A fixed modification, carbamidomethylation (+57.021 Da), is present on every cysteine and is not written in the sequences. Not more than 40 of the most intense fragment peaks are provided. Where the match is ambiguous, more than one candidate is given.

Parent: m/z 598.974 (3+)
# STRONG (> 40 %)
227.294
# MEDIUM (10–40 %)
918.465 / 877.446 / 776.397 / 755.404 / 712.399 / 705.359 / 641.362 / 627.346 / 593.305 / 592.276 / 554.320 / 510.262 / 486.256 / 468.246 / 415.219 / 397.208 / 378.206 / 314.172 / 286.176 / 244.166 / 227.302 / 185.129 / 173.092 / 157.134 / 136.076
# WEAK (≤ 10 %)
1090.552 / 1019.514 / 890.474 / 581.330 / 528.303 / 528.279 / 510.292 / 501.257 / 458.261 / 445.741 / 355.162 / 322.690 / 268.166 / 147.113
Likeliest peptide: IIRDEQYTALSNM[Oxidation]PK
Reliability: high, 99%
Modifications: oxidation on M13
Molecular formula: C77H127N21O26S
Theoretical neutral mass: 1793.8982 Da
Cleavages seen: 8 of 14
Species: Homo sapiens
Measured neutral mass: 1793.900 Da
Order taken from the database: I1-E5, S11-M13
Fragment matches: 136.076 [immonium Y]; 147.113 [y1]; 157.134 [int AL-28]; 173.092 [int TA]; 185.129 [int AL]; 244.166 [y2]; 268.166 [int TAL-18]; 286.176 [int TAL]; 378.206 [b6^2]; 501.257 [b8-18^2]; 510.262 [b8^2]; 528.279 [y5-64]; 592.276 [y5]; 627.346 [b5]; 641.362 [y6-64]; 705.359 [y6]; 712.399 [y7-64]; 755.404 [b6]; 776.397 [y7]; 877.446 [y8]; 890.474 [a7]; 918.465 [b7]; 1019.514 [b8]; 1090.552 [b9]

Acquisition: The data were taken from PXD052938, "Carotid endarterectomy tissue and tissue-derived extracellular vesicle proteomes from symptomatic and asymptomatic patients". The origin of the sample is Homo sapiens. Protease used: trypsin. Instrument and fragmentation method: Orbitrap Exploris 480, HCD.